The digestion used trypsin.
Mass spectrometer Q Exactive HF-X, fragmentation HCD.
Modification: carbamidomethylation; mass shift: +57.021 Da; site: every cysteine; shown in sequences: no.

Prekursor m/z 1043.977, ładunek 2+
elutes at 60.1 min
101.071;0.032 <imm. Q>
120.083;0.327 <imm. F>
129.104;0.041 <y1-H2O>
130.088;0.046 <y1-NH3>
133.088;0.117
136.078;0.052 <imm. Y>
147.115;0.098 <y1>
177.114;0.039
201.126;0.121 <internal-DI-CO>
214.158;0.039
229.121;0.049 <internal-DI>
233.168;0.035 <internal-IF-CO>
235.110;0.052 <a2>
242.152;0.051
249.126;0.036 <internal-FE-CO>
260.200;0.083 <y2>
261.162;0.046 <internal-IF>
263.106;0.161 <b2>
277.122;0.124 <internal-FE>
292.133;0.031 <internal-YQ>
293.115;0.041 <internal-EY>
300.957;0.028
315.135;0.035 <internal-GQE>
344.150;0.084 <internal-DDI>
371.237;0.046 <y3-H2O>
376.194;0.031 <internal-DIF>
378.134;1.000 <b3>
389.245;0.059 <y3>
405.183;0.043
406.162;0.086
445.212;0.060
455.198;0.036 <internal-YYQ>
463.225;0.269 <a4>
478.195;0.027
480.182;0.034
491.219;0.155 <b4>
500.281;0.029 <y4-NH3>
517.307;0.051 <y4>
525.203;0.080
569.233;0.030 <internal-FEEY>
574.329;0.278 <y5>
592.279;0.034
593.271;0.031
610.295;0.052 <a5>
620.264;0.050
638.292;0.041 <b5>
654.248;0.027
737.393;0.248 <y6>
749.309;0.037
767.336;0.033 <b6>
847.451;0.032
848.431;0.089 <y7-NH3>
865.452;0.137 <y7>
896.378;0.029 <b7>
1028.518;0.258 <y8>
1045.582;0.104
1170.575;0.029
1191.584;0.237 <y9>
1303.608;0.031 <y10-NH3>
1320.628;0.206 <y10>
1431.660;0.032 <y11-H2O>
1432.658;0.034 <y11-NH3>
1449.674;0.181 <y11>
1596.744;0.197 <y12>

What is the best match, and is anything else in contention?
FDDIFEEYYQYGQELK [fairly confident, 90%]

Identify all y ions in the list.
y1, y2, y3, y4, y5, y6, y7, y8, y9, y10, y11 and y12.

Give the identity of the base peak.
The ion at m/z 378.134 is b3, corresponding to the first 3 residues (FDD), charge 1+.